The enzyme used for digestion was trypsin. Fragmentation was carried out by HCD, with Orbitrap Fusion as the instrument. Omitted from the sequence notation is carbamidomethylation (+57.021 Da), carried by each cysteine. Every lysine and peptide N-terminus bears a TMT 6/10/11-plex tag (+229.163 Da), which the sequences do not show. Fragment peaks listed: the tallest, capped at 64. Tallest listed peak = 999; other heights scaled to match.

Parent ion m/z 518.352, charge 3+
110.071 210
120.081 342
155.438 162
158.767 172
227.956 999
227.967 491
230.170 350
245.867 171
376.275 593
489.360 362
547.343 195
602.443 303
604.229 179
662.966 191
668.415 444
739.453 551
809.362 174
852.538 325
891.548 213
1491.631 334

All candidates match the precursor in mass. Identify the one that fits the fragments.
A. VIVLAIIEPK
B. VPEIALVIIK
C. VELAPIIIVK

VPEIALVIIK, choice B. Matched fragment ions of the b and y series: 1 for A, 6 for B and 3 for C.

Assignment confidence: 0.99
Peak labels: y1 = 376.28; y2 = 489.36; y3 = 602.44; b4 = 668.42; b5 = 739.45; b6 = 852.54; intact tag = 230.17